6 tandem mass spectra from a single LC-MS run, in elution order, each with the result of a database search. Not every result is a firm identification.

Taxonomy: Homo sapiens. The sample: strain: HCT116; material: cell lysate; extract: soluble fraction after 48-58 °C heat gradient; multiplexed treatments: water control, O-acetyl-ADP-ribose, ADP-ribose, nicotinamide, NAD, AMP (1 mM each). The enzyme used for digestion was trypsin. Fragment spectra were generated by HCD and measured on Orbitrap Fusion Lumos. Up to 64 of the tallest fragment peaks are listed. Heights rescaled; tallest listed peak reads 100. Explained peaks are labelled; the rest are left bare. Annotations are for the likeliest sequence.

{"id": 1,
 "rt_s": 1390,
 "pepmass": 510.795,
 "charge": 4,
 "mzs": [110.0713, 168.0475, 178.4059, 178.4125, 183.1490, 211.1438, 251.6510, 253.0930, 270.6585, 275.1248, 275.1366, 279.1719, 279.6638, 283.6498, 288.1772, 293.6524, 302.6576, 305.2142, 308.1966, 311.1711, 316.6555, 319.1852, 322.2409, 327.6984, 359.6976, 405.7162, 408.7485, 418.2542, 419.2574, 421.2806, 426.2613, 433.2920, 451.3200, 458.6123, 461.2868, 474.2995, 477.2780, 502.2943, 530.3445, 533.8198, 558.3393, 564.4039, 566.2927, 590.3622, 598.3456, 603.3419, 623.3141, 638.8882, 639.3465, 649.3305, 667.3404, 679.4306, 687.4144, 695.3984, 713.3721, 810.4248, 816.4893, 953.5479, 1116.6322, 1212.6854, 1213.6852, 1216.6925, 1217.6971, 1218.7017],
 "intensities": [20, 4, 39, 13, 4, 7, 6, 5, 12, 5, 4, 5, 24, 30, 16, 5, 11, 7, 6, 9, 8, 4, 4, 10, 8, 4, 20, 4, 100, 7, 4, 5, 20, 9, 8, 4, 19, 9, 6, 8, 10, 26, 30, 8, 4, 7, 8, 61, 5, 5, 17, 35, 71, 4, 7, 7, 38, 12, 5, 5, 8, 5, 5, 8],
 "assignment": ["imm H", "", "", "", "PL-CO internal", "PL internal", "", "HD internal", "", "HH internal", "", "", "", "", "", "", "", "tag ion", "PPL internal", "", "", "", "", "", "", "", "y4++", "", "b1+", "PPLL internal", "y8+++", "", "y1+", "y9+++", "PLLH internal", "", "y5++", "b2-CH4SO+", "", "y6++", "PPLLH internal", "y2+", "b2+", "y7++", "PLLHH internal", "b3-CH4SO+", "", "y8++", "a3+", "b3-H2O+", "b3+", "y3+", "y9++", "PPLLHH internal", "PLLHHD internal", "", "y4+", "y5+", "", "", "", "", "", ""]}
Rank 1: [+304.2071]-NM[+15.9949]TPPLLHHDLK[+304.2071]
Reliability: secure
Competing matches: none close

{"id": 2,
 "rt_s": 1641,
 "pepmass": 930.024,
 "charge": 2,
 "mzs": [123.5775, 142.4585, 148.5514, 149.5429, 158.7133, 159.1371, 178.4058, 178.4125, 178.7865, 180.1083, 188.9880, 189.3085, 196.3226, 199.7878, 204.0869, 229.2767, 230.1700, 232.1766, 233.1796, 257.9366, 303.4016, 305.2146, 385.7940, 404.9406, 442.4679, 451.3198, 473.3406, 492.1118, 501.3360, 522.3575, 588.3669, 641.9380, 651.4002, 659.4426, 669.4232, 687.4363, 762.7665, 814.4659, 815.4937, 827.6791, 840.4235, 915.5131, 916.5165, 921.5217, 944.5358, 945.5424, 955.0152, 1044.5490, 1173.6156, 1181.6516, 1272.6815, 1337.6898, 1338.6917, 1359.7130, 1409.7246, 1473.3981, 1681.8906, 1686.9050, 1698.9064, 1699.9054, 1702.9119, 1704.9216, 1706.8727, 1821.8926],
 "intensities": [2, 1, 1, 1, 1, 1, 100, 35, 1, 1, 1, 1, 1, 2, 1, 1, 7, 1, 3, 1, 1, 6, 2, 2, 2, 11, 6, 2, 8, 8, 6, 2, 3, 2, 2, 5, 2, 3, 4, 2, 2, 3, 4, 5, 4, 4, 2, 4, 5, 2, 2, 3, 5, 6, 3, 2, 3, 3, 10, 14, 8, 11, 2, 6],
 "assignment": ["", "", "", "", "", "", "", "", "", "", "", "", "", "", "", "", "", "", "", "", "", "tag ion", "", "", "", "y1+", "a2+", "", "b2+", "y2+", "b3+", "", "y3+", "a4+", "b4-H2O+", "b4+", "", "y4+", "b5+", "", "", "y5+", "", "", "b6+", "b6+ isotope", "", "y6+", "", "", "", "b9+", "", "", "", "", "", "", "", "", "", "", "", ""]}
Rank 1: [+304.2071]-PVSVQETYEAK[+304.2071]
Reliability: secure
Competing matches: none close

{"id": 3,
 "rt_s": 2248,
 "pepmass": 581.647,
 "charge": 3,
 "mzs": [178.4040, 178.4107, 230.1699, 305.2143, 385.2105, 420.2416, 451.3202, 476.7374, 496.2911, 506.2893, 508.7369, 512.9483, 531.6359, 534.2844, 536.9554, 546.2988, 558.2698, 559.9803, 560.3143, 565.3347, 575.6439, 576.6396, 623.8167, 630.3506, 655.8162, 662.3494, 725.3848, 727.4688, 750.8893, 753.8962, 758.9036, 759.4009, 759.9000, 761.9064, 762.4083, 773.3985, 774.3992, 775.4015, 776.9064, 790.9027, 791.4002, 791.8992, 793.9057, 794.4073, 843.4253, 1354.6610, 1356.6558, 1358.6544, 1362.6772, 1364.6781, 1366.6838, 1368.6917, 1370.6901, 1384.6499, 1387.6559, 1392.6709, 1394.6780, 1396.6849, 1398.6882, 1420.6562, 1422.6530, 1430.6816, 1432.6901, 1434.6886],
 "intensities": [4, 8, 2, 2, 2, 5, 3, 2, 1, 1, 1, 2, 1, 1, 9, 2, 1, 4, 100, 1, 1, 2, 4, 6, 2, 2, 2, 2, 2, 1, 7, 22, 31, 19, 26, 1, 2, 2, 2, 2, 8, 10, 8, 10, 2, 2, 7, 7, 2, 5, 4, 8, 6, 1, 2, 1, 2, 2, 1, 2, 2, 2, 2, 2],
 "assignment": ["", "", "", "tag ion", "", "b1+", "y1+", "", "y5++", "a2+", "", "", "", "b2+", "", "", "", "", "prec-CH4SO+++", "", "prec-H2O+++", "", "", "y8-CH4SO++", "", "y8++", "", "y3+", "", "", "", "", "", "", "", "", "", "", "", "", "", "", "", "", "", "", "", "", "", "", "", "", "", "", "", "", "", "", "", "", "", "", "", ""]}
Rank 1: [+304.2071]-DNAM[+15.9949]LEYLK[+304.2071] and a sodium ion in place of a proton (+21.982 Da), position not fixed by the fragments
Reliability: outside chance
Competing matches: none close

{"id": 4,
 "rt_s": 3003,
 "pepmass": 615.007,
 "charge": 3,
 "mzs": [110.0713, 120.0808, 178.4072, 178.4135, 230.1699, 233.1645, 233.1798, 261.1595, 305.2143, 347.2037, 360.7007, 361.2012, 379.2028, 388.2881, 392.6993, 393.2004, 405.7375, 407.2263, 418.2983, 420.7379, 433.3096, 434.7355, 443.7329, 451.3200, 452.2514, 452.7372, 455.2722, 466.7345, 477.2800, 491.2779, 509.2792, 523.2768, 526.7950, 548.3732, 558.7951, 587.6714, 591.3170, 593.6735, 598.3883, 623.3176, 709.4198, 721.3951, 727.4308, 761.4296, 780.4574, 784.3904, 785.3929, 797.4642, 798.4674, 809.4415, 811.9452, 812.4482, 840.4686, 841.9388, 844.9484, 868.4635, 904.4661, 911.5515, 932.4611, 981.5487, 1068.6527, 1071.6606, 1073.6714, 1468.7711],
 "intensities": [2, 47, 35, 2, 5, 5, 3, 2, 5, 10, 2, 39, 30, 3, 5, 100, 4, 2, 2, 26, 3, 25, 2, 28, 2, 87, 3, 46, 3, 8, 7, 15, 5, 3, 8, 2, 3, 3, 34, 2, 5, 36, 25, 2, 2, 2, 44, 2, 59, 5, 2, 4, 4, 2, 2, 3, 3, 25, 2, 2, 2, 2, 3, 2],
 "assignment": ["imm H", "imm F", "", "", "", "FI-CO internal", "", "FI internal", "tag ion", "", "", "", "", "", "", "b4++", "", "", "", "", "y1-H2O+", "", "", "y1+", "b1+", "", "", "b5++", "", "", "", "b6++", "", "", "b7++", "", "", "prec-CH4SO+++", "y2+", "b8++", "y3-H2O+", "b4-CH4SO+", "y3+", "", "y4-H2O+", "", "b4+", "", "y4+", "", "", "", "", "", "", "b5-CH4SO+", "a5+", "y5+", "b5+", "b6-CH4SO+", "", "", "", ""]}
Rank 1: [+304.2071]-M[+15.9949]VN[-17.0265]HFIAEFK[+304.2071]
Reliability: favoured
Competing matches: none close

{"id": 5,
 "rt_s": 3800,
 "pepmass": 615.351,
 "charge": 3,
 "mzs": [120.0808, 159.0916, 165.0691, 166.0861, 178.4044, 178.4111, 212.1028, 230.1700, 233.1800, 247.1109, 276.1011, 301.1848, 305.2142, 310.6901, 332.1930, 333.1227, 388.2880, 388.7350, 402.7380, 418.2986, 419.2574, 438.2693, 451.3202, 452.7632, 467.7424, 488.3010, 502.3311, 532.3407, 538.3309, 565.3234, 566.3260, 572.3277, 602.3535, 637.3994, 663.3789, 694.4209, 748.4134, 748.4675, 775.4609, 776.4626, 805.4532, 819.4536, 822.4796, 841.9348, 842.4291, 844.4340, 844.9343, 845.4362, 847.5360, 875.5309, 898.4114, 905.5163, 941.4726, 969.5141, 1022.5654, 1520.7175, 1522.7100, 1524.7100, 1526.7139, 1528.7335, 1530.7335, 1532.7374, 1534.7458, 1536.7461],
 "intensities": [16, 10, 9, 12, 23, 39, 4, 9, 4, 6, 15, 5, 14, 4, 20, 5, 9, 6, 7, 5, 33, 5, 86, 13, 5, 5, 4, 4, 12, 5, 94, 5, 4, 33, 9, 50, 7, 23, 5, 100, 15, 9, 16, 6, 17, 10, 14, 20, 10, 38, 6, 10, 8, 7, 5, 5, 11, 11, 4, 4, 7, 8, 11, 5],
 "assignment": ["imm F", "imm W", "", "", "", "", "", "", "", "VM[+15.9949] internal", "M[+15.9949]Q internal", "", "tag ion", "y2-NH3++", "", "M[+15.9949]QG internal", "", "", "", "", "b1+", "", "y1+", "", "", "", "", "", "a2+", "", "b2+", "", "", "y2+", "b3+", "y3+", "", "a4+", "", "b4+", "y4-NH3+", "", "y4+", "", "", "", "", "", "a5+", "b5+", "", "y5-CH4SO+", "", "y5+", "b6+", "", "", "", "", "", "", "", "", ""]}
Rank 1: [+304.2071]-NFPLVM[+15.9949]QGWK[+304.2071]
Reliability: secure
Competing matches: none close

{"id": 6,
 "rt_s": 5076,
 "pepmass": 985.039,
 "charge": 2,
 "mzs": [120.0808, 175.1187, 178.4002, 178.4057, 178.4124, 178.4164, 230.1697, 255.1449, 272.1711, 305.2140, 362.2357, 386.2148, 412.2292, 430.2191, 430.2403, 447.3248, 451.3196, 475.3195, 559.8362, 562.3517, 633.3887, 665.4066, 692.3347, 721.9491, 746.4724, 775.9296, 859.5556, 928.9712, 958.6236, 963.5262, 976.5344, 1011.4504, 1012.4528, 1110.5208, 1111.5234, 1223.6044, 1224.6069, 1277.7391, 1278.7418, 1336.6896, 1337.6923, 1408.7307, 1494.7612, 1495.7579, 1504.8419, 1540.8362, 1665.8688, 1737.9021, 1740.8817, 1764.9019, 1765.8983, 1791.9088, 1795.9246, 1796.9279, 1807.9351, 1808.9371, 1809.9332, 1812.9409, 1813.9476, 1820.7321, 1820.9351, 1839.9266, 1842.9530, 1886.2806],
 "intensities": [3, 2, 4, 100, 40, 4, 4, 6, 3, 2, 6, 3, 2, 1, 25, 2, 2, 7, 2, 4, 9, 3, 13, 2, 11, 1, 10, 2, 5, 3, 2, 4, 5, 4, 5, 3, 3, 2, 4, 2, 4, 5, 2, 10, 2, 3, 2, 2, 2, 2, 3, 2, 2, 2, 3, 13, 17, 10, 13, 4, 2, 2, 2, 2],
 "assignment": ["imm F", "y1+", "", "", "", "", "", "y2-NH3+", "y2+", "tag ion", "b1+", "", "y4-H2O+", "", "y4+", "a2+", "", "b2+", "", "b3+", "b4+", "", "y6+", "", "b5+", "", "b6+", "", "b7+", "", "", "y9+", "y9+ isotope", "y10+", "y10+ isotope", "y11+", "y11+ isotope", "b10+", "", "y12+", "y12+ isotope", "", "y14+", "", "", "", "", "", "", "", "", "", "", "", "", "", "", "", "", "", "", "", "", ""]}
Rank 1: [+304.2071]-GISALIVGFDFDGTPR
Reliability: secure
Competing matches: none close